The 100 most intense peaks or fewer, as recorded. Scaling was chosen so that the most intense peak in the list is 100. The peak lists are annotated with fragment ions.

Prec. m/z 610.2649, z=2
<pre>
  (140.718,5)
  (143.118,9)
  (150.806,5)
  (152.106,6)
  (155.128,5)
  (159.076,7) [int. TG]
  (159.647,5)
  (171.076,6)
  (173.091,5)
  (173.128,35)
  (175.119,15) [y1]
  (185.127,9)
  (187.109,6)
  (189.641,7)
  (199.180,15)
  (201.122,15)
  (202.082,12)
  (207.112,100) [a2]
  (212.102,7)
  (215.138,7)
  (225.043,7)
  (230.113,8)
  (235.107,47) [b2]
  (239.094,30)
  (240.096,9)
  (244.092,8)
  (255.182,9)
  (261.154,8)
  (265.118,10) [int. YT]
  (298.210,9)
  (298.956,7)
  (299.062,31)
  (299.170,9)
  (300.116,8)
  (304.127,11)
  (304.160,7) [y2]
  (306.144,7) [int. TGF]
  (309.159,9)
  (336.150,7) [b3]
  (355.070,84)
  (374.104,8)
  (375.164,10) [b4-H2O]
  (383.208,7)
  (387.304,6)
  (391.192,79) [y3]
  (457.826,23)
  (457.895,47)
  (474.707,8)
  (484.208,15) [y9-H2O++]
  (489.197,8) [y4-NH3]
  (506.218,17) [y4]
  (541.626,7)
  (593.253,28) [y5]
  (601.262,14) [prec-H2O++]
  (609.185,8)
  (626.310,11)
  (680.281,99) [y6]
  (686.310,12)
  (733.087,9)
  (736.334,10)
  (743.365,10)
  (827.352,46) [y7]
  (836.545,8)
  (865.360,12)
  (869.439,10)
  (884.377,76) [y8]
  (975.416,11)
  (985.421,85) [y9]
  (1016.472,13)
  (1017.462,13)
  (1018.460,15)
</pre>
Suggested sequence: AYTGFSSN(+0.98)SER - 0.99
Mods: deamidation on N8 | Molecular formula: C51H74N14O21 | Calculated monoisotopic mass: 1218.5153 Da | Matched intensity: 51% | Cleavages seen: 9 of 10 | Source protein: Protein phosphatase 1G (PPM1G, O15355) | Position in protein: 210-220 | Organism: Homo sapiens | Residues the ladder does not order: A1-Y2

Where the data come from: The specimen is from Homo sapiens. The sample: strain: U2OS; material: whole cell lysate; method: SILAC (light vs heavy arginine), Q Exactive Top10 DDA. Protease for the digest: trypsin. Ions fragmented via HCD.